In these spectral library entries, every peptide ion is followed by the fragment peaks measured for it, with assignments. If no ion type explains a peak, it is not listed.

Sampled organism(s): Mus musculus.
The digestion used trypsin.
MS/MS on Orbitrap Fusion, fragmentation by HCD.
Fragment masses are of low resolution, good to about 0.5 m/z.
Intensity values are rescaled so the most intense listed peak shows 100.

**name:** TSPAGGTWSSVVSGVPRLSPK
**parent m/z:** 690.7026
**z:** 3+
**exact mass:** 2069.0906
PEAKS
1) 129.04 : 14% y_1-H2O
2) 159.02 : 14% immonium W
3) 161.07 : 14% a_2
4) 189.13 : 9% b_2
5) 226.13 : 7% y_2-H2O
6) 244.13 : 9% y_2
7) 286.12 : 5% b_3
8) 349.15 : 4% y_6++
9) 520.44 : 5% y_10++
10) 622.24 : 17% y_19-H2O+++ or y_19-NH3+++
11) 628.18 : 100% y_19+++
12) 657.17 : 18% y_20+++ or y_13++
13) 697.33 : 18% y_6
14) 750.36 : 9% y_14++
15) 853.42 : 14% y_8
16) 857.56 : 49% y_17++
17) 893.08 : 38% y_18++
18) 940.48 : 29% y_9
19) 941.63 : 49% y_19++
20) 1039.53 : 13% y_10
21) 1040.58 : 10% y_10 isotope
22) 1138.73 : 4% y_11
23) 1225.57 : 5% y_12
24) 1312.75 : 3% y_13
$$$$
Match confidence: 99%

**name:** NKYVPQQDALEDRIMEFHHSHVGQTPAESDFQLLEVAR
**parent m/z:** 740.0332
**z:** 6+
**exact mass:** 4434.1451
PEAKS
1) 120.14 : 24% immonium F
2) 175.16 : 15% y_1
3) 226.07 : 23% b_2-NH3
4) 243.21 : 31% b_2
5) 246.14 : 9% y_2
6) 345.25 : 33% y_3
7) 388.22 : 11% b_3-H2O
8) 406.03 : 32% b_3
9) 474.16 : 69% y_4
10) 475.20 : 15% y_4 isotope
11) 505.25 : 42% b_4
12) 506.30 : 13% b_4 isotope
13) 587.29 : 100% y_5
14) 588.32 : 25% y_5 isotope
15) 700.36 : 62% y_6
16) 811.45 : 15% y_7-NH3
17) 828.41 : 11% y_7
18) 1050.85 : 10% y_27+++
19) 1154.31 : 16% b_30+++
20) 1154.95 : 8% y_30+++
21) 1220.30 : 23% b_20++
22) 1278.66 : 6% y_33+++
23) 1377.82 : 10% y_12
$$$$
Match confidence: 99%

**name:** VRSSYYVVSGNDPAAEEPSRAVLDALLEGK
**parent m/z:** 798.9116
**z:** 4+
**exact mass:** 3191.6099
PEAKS
1) 136.17 : 15% immonium Y
2) 187.05 : 7% y_2-NH3
3) 204.20 : 9% y_2
4) 333.17 : 7% y_3
5) 378.60 : 6% b_6++
6) 428.19 : 14% b_7++ or y_4-H2O
7) 446.17 : 6% y_4
8) 521.28 : 6% b_9++
9) 559.27 : 10% y_5
10) 593.32 : 9% b_5
11) 622.72 : 22% y_18+++
12) 630.37 : 9% y_6
13) 661.31 : 8% y_19+++
14) 749.39 : 11% y_14++
15) 756.27 : 42% b_6
16) 757.29 : 16% b_6 isotope
17) 814.03 : 11% y_15++
18) 849.53 : 22% y_16++
19) 855.44 : 81% b_7
20) 856.39 : 19% b_7 isotope
21) 885.06 : 18% y_17++
22) 933.57 : 100% y_18++
23) 954.40 : 33% b_8
24) 955.52 : 13% b_8 isotope
25) 1041.46 : 9% b_9
26) 1047.85 : 10% y_20++
27) 1076.67 : 28% y_21++
28) 1120.19 : 49% y_22++
29) 1169.72 : 16% y_23++
30) 1212.63 : 5% b_11
31) 1327.62 : 13% b_12
32) 1328.65 : 5% b_12 isotope
$$$$
Match confidence: 99%